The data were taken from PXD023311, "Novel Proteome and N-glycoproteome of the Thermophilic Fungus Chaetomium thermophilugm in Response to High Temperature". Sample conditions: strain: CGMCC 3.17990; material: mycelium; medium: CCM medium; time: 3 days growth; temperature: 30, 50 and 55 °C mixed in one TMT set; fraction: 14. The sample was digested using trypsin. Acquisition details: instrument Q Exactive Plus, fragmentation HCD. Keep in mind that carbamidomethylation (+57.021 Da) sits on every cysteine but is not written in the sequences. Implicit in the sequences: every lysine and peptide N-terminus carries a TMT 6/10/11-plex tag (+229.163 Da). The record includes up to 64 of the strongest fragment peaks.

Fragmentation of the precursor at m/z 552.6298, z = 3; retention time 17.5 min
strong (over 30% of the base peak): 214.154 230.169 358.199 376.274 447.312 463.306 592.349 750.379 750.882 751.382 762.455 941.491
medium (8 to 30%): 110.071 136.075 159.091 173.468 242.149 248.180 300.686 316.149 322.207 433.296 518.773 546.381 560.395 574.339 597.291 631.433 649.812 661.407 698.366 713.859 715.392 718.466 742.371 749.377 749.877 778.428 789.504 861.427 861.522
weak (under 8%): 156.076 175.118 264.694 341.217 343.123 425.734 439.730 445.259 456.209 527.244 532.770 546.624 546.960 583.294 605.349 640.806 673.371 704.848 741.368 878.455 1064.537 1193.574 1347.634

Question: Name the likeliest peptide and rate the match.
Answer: VRDDYWESK (99%)

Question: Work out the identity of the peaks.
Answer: b4++ at 358.199; y1 at 376.274; y2 at 463.306; y3 at 592.349; y5 at 941.491; tag ion at 230.169; Imm-W at 159.091; b4-NH3 at 698.366; b5-NH3 at 861.427; b7++ at 597.291; y4 at 778.428; Imm-Y at 136.075; b3++ at 300.686; b4 at 715.392; y3-H2O at 574.339; b5 at 878.455; b5++ at 439.730; b6++ at 532.770; precursor-H2O+++ 13C at 546.960; precursor-H2O+++ at 546.624; b7 at 1193.574; b8++ at 640.806; b6 at 1064.537